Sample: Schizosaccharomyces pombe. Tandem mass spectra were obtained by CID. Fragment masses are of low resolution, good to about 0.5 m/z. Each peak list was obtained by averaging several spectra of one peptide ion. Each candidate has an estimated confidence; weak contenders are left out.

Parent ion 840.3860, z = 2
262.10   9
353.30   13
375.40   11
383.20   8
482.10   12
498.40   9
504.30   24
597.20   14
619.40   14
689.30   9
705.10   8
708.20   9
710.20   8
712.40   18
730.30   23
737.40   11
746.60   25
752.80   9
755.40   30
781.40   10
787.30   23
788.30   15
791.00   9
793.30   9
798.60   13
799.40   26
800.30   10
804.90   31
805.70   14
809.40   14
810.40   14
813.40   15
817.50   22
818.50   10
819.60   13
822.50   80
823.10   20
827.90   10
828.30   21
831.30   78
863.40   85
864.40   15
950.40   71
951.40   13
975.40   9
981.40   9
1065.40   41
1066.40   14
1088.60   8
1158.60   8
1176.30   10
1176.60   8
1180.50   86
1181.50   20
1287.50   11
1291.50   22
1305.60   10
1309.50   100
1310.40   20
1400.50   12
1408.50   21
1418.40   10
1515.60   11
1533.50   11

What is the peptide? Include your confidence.
VATVEDDSPFDELDK (prob. 99%)

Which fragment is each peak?
  262.10 y2
  504.30 y4
  597.20 b6-H2O
  619.40 y5
  705.10 y12++
  730.30 b7
  755.40 y13++
  791.00 y14++
  799.40 b8-H2O
  800.30 b8-H2O M+1
  831.30 p-H2O++
  863.40 y7
  864.40 y7 M+1
  950.40 y8
  951.40 y8 M+1
  1065.40 y9
  1066.40 y9 M+1
  1176.60 b11
  1180.50 y10
  1181.50 y10 M+1
  1287.50 b12-H2O
  1291.50 y11-H2O
  1305.60 b12
  1309.50 y11
  1310.40 y11 M+1
  1400.50 b13-H2O
  1408.50 y12
  1515.60 b14-H2O
  1533.50 b14

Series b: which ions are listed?
b7, b11, b12 and b14.

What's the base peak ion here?
m/z 1309.50 is assigned as y11, that is, the last 11 residues (EDDSPFDELDK), charge 1+.

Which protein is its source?
Ubp5-interacting protein ftp105 (ftp105, O13776), residues 678 to 692.